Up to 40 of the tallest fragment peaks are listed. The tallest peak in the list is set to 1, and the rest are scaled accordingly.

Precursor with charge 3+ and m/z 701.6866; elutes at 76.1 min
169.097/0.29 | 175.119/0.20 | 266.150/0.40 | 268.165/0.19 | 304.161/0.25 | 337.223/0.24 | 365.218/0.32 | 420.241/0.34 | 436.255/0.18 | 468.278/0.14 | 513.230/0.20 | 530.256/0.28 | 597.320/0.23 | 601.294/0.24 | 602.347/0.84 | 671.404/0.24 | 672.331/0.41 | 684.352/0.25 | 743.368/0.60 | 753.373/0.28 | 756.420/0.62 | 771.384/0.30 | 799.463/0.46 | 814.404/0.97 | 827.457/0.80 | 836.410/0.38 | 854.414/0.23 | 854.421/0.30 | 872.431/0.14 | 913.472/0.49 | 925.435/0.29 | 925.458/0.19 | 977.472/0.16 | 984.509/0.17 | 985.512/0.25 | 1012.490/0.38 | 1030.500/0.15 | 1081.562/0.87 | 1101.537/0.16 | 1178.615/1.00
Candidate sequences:
  [+304.2071]-DLS[+79.9663]PGAPPAVAAAAPEER, 0.99
Calculated monoisotopic mass: 2102.0370 Da | Cleavages seen: 12 of 17 | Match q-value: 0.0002 | Precursor neutral mass: 2102.038 Da | Order taken from the database: L2-A6, P15-E16
Assigned peaks:
169.097,int. AP
175.119,y1
266.150,int. APP
268.165,int. PAV
304.161,y2
365.218,int. PPAV
420.241,b1
436.255,int. PPAVA
513.230,y4-NH3
530.256,y4
601.294,y5
602.347,b3-H3PO4
672.331,y6
743.368,y7
756.420,b5-H3PO4
814.404,y8
827.457,b6-H3PO4
913.472,y9
925.435,b6
984.509,y10
1081.562,y11
1101.537,b8-H2O
1178.615,y12
Probable second peptide in the scan: [+304.2071]-YESSTASALVA, 2+, precursor 701.87. Ions: b2 597.320, b3 684.352, b4 771.384, b5 872.431, b7 1030.500

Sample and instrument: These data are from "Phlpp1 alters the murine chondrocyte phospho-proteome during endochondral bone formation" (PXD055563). organism=Mus musculus. Recorded for this sample: material: chondrocytes; extract: phosphopeptide enriched (Fe-NTA); fraction: 08. The digesting enzyme was trypsin. The instrument used was Orbitrap Fusion Lumos.